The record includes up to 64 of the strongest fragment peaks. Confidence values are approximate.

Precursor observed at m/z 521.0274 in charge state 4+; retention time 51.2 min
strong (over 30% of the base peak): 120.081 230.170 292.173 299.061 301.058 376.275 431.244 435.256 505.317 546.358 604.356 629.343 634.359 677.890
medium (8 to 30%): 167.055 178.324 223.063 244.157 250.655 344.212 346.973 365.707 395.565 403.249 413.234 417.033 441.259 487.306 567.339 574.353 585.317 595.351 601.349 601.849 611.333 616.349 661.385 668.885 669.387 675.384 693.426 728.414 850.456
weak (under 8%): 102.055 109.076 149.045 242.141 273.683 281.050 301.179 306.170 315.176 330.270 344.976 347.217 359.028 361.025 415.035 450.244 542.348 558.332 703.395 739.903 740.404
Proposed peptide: (tmt)-NSPTFK(tmt)S(ph)FEEK(tmt)
Probability correct: 99%
Alternatives: none in contention
PTMs: a TMT 6/10/11-plex tag on the N-terminus, a TMT 6/10/11-plex tag on K6, phosphorylation on S7 and a TMT 6/10/11-plex tag on K11; Elemental formula: C83[13C]12H149N17[15N]3O29P; Monoisotopic mass: 2080.0851 Da; Mass error: -2.2 ppm; Intensity explained: 59%; Protein match: Tumor protein D52 (Tpd52, Q62393); Observed mass: 2080.080 Da; Stretches of unproven order: P3-T4, F5-K6, S7-F8
Interpreted peaks: 376.275 -> y1+ +K(tmt), 505.317 -> y2+ +E, 634.359 -> y3+ +E, 344.212 -> b1+ +(tmt)-N, 431.244 -> b2+ +S, 629.343 -> b4+ +PT, 567.339 -> b6++ +FK(tmt), 487.306 -> y2-H2O+, 244.157 -> y2-H2O++, 616.349 -> y3-H2O+, 850.456 -> y5-H3PO4+, 604.356 -> y6-H3PO4++, 677.890 -> y7-H3PO4++, 728.414 -> y8-H3PO4++, 413.234 -> b2-H2O+, 611.333 -> b4-H2O+, 558.332 -> b6-H2O++, 601.849 -> b7-H3PO4++, 675.384 -> b8-H3PO4++, 739.903 -> b9-H3PO4++, 403.249 -> a2+, 601.349 -> a4+, 102.055 -> immonium E, 120.081 -> immonium F, 230.170 -> tag ion, 740.404 -> b9-H3PO4++ iso1

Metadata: Source organism: Mus musculus. The enzyme used for digestion was trypsin. The instrument was Orbitrap Fusion Lumos.